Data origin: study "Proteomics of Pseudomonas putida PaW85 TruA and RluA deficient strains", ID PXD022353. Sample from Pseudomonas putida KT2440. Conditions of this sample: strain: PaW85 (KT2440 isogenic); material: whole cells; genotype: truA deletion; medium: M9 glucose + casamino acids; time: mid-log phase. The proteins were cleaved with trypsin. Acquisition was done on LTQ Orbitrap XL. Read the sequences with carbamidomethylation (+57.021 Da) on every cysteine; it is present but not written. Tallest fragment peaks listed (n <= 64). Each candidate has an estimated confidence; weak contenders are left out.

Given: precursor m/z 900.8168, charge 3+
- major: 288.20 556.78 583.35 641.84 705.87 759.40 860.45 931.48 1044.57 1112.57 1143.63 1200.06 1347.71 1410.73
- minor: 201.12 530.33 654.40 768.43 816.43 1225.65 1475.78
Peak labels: 288.20 y2 | 530.33 y4 | 759.40 y6 | 860.45 y7 | 931.48 y8 | 1044.57 y9 | 1143.63 y10 | 1347.71 y12 | 1475.78 y14 | 583.35 b5 | 654.40 b6 | 768.43 b7 | 1112.57 b10 | 556.78 b10²⁺ | 1225.65 b11 | 641.84 b12²⁺ | 1410.73 b14 | 705.87 b14²⁺
Hits:
#1 RLEAIANTQDLGAGFVLATNDLEIR, probability 99%
PTMs: none; Molecular formula: C117H194N34O39; Error: +1.6 ppm; Matched intensity: 95%; Bonds covered: 15 of 24; Protein: Transcription-repair-coupling factor (mfd, Q88KZ1); Precursor neutral mass: 2699.429 Da